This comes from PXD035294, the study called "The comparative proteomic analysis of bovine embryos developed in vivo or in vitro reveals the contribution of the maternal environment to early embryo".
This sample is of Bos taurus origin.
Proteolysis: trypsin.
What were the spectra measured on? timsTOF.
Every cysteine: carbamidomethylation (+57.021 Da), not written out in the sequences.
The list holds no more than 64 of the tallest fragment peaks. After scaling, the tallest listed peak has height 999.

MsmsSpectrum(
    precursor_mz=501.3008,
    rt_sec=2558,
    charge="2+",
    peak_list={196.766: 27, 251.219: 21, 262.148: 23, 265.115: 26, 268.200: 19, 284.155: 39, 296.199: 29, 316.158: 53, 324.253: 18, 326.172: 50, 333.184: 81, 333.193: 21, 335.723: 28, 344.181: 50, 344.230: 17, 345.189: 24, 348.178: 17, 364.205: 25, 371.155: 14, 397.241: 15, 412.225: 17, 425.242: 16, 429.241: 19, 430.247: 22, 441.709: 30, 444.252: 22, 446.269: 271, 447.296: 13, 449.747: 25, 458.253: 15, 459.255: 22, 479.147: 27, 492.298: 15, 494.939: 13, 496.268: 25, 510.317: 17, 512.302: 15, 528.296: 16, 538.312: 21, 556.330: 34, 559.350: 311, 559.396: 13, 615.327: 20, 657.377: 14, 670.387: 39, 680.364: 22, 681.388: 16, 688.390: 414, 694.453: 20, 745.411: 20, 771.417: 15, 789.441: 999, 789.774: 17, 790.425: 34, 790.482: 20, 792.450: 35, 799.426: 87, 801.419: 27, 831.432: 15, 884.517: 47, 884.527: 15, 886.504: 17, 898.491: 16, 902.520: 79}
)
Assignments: y2 262.148, y3 333.184, y4 446.269, y5 559.350, y6 688.390, y7 789.441, y8 902.520, b5 556.330, y3-NH3 316.158, y4-NH3 429.241, y6-H2O 670.387, y8-H2O 884.517, b5-H2O 538.312
Potential peptides:
1. VLTEIIASR: 99%
Modifications: none; Molecular formula: C44H80N12O14; Cleavages seen: 7 of 8; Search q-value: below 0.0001; Stretches of unproven order: S8-R9